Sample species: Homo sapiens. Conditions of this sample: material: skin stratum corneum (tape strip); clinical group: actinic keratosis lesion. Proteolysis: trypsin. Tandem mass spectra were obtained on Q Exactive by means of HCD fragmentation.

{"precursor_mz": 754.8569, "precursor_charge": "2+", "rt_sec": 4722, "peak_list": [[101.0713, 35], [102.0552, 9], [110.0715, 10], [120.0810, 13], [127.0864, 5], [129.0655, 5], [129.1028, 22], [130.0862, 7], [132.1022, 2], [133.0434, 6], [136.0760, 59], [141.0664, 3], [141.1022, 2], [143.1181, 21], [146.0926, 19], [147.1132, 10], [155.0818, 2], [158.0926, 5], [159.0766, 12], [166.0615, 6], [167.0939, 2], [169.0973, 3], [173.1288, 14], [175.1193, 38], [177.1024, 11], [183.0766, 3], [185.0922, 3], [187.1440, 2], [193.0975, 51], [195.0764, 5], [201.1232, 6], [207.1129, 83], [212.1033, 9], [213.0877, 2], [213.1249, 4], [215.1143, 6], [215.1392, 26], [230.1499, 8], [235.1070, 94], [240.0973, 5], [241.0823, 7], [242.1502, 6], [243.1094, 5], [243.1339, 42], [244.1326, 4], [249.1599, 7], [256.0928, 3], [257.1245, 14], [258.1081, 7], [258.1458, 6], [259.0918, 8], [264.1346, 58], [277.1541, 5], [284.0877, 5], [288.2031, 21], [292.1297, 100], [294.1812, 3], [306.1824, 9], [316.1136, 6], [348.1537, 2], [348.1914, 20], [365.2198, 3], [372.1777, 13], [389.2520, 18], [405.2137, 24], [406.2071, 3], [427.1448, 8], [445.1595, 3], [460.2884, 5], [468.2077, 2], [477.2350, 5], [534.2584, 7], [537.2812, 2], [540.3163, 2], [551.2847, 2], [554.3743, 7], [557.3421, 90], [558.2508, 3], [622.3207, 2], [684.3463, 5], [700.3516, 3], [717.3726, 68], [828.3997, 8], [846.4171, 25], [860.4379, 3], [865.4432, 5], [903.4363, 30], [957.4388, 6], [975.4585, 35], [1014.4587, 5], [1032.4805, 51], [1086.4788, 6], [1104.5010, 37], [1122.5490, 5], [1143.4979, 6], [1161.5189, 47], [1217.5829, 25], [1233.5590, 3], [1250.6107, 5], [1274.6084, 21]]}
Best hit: [Carbamidomethyl]-AYLEEEC[Carbamidomethyl]PATLR, probability 85%; else other, probability 15%
Modified residues: carbamidomethylation on the N-terminus and carbamidomethylation on C7
Formula: C64H101N17O23S
Monoisotopic mass: 1507.6977 Da
Precursor error: +1.0 ppm
Bond coverage: 11 of 11
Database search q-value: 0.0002
Protein's organism: Homo sapiens
Neutral mass: 1507.699 Da
Order not shown by the fragments: none
Assignments:
b2 292.1297
y5 557.3421
y6 717.3726
Imm-Y 136.0760
a2 264.1346
int. LE 243.1339
y1 175.1193
y9 1104.5010
y8 975.4585
a1 101.0713
int. TL 215.1392
y10 1217.5829
y7 846.4171
b3 405.2137
y2 288.2031
y3 389.2520
int. LEE 372.1777
Imm-E 102.0552
y7-18 828.3997
int. EE 259.0918
int. YL-28 249.1599
int. EE-18 241.0823
b4 534.2584
Imm-C(cam) 133.0434
y8-18 957.4388
y4 460.2884
b1 129.0655
y1-17 158.0926
int. YL 277.1541
y6-17 700.3516
int. PA 169.0973
int. PA-28 141.1022
y5-17 540.3163
int. TL-28 187.1440